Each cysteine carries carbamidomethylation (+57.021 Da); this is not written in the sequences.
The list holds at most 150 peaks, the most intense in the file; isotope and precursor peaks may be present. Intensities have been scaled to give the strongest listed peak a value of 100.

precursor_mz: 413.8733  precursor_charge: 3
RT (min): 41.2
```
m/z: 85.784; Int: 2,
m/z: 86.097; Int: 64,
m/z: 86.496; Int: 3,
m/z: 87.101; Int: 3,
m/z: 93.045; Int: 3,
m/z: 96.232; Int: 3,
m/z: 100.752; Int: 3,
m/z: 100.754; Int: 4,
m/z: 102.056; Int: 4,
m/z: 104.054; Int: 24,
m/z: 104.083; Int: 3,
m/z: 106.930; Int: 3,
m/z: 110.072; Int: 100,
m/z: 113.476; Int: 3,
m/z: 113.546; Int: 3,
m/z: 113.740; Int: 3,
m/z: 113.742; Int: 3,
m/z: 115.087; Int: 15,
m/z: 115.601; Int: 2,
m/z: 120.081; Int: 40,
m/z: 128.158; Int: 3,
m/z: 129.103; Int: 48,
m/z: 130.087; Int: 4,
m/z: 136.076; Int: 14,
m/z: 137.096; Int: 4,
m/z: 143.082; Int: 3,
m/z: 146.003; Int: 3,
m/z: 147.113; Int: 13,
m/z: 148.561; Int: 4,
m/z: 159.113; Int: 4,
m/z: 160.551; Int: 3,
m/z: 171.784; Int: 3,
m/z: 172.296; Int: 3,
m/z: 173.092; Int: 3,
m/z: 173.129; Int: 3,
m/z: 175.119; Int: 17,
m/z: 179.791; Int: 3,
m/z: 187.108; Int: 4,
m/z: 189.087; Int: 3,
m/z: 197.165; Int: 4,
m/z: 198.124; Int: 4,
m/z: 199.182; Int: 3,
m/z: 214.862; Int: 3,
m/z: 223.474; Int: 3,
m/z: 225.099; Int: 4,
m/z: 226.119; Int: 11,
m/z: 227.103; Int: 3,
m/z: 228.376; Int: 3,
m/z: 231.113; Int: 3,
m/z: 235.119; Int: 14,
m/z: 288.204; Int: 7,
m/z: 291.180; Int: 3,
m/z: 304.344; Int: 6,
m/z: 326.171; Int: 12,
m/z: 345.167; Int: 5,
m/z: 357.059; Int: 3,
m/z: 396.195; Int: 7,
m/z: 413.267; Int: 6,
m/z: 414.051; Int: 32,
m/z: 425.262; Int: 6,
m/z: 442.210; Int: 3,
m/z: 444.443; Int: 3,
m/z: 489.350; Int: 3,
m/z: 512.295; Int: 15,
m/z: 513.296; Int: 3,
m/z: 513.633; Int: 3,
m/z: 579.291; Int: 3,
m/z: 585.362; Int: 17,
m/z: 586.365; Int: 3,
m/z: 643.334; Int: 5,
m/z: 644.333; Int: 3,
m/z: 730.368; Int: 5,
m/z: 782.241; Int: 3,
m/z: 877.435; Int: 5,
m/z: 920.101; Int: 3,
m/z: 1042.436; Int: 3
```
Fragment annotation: 110.072 -> Imm-H, 86.097 -> Imm-L/I, 120.081 -> Imm-F, 104.054 -> Imm-M, 175.119 -> y1, 512.295 -> y4, 235.119 -> b2, 226.119 -> int PQ, 288.204 -> y2, 425.262 -> y3, 345.167 -> b3-H2O, 643.334 -> y5, 730.368 -> y6, 877.435 -> y7, 225.099 -> int SH, 198.124 -> int PQ-CO, 87.101 -> Imm-L/I M+1, 644.333 -> y5 M+1, 513.296 -> y4 M+1
First choice: HPQFSMSHLR
Est. probability: 0.99
PTMs: none; Chemical formula: C54H82N18O14S; Calculated mass: 1238.5979 Da; Precursor mass error: +0.2 ppm; Intensity explained: 52%

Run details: The protein sample was treated with trypsin for digestion. The mass spectrometer was Q Exactive.